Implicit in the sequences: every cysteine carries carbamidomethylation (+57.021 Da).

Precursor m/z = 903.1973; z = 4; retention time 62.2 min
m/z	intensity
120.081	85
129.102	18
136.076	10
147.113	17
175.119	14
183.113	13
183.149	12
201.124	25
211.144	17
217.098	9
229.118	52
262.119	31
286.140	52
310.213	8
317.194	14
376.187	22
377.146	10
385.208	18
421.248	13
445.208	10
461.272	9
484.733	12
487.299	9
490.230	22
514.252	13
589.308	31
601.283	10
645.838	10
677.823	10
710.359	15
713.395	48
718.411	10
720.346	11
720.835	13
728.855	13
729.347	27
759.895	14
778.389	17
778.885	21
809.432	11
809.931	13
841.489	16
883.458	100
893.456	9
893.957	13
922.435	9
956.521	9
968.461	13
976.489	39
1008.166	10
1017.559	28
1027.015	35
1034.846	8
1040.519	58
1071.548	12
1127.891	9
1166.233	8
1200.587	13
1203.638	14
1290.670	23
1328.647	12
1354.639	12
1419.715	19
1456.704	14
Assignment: LDFNPPHVHGIDDVTGEPLVQQEDDKPEAVAAR with an M+1 precursor - probable, 90%
PTMs: none
Intensity explained: 66%
Source protein: Adenylate kinase 4, mitochondrial (AK4, P27144)
Neutral mass: 3608.760 Da (M+1 peak)
Peaks accounted for:
120.081	85	imm(F)
129.102	18	?
136.076	10	?
147.113	17	?
175.119	14	y1
183.113	13	?
183.149	12	PL-28 internal
201.124	25	a2
211.144	17	PL internal
217.098	9	?
229.118	52	b2
262.119	31	FN internal
286.140	52	?
310.213	8	PLV internal
317.194	14	y3
376.187	22	b3
377.146	10	DFN internal
385.208	18	?
421.248	13	y8(2+)
445.208	10	?
461.272	9	?
484.733	12	?
487.299	9	y5
490.230	22	b4
514.252	13	?
589.308	31	y16(3+)
601.283	10	?
645.838	10	?
677.823	10	?
710.359	15	?
713.395	48	y7
718.411	10	?
720.346	11	b13-18(2+)
720.835	13	b13-17(2+)
728.855	13	y13(2+)
729.347	27	b13(2+)
759.895	14	?
778.389	17	y14(2+)
778.885	21	b14(2+)
809.432	11	?
809.931	13	?
841.489	16	y8
883.458	100	y16(2+)
893.456	9	?
893.957	13	?
922.435	9	b17(2+)
956.521	9	y9
968.461	13	?
976.489	39	y18(2+)
1008.166	10	y28(3+)
1017.559	28	?
1027.015	35	y19(2+)
1034.846	8	?
1040.519	58	y29(3+)
1071.548	12	y10
1127.891	9	?
1166.233	8	?
1200.587	13	y11
1203.638	14	?
1290.670	23	?
1328.647	12	y12
1354.639	12	?
1419.715	19	?
1456.704	14	y13
Probably co-isolated: ADVVESWIGEKENSLK, charge 2, m/z 902.46; its peaks: 147.113 [y1] | 286.140 [b3] | 385.208 [b4] | 461.272 [y4] | 514.252 [b5] | 601.283 [b6] | 718.411 [y6] | 1017.559 [y9] | 1203.638 [y10] | 1290.670 [y11] | 1419.715 [y12]

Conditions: The sample under study is from Homo sapiens. Sample conditions: material: kidney tissue; method: LC-MS/MS, Q Exactive HF. Fragmentation = HCD.